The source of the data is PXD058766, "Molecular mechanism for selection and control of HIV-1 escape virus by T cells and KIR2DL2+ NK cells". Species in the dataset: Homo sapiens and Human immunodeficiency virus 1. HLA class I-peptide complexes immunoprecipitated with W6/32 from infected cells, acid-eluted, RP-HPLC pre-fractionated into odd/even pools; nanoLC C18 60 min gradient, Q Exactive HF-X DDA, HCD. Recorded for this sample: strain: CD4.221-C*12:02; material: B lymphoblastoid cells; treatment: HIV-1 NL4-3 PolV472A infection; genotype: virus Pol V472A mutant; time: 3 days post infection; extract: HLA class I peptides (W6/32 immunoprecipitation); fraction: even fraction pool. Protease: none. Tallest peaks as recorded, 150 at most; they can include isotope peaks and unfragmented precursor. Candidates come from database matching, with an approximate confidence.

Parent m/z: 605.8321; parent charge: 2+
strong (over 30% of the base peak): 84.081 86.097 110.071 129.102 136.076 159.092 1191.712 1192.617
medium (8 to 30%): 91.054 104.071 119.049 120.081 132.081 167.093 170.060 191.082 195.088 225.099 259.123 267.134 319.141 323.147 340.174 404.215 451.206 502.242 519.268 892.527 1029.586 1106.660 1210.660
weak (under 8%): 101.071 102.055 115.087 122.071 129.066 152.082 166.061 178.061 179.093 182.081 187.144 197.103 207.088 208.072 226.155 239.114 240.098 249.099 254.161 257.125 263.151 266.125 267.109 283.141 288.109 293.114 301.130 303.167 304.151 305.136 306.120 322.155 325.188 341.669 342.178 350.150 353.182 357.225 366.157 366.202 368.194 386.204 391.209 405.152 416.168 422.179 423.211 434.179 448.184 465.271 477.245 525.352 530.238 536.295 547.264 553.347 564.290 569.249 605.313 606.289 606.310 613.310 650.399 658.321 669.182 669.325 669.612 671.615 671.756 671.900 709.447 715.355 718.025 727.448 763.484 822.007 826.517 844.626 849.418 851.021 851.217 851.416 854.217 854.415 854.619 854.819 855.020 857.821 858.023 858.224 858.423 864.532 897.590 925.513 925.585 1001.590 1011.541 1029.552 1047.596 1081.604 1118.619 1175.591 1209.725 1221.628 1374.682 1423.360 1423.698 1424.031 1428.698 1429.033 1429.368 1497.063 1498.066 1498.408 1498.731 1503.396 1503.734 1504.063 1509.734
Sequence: VTRPVPLEHY
Confidence in the match: 95%
Other contenders: n/a
Mods: none; Formula: C56H87N15O15; Precursor mass error: -0.8 ppm; Backbone bonds with an ion: 6 of 9; Organism: Homo sapiens; Precursor neutral mass: 1209.650 Da; Order taken from the database: V1-R3, P4-V5
Peaks accounted for:
136.076  Imm-Y
110.071  Imm-H
86.097  Imm-L/I
1210.660  precursor
892.527  b8
319.141  y2
1029.586  b9
102.055  Imm-E
182.081  y1
763.484  b7
553.347  b5
864.532  a8
1001.590  a9
357.225  b3
658.321  y5
301.130  y2-H2O
650.399  b6
477.245  int PLEH
525.352  a5
448.184  y3